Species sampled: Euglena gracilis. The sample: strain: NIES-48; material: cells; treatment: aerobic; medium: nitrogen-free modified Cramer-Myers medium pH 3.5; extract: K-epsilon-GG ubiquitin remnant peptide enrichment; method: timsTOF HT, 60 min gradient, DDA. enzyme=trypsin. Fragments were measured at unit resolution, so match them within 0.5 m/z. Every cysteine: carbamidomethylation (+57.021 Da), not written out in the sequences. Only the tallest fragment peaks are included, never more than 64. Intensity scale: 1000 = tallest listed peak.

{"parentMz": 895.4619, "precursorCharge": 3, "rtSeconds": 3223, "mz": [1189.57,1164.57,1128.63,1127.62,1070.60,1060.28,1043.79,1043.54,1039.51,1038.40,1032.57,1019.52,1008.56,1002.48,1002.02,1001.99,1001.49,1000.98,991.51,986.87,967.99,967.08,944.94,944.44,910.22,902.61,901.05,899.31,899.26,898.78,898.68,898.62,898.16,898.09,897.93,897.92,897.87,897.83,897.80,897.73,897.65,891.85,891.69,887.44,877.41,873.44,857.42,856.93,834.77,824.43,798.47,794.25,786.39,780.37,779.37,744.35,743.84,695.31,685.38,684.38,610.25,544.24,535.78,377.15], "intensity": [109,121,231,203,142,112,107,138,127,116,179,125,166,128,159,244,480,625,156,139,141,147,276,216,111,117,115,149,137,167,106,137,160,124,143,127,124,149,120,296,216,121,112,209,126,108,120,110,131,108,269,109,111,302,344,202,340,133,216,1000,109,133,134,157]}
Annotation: y6 at 684.38 | y6 M+1 at 685.38 | b14 2+ at 743.84 | b15 2+ at 779.37 | y17 2+ at 901.05 | b18 2+ at 944.44 | b19 2+ at 1000.98 | y9 at 1070.60 | y10 at 1127.62
Match: ASEVFHGRMAMLGVAGCLIPELLGR
Conf.: 90%
Runners-up: none close
Precursor error: -4.5 ppm
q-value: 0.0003
Order not fixed by the main ion series: A1-R8, M9-V14, C17-L18, P20-R25